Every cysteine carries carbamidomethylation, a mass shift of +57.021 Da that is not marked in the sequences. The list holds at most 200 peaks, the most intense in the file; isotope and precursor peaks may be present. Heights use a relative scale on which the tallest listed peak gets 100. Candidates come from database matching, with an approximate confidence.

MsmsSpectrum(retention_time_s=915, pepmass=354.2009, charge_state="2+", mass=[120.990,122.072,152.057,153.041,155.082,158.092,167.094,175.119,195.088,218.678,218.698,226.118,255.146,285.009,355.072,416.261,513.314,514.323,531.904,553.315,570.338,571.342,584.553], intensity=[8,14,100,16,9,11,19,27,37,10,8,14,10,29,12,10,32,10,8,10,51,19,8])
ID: HGPGAIR [99%]
Mods: none; Elemental formula: C30H50N12O8; Mass error: -0.3 ppm; Matched intensity: 50%; Protein's organism: Proteus mirabilis; Measured neutral mass: 706.387 Da
Peak labels: 175.119 [y1+] | 416.261 [y4+] | 513.314 [y5+] | 570.338 [y6+] | 195.088 [b2+] | 158.092 [y1-NH3+] | 553.315 [y6-NH3+] | 167.094 [a2+] | 155.082 [int(GP)] | 226.118 [int(PGA)] | 571.342 [y6+ 13C]

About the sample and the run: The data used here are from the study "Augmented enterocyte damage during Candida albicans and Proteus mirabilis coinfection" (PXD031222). The study covers Candida albicans and Proteus mirabilis HI4320. The peptides come from proteins digested with trypsin. Tandem mass spectra were obtained on Q Exactive HF.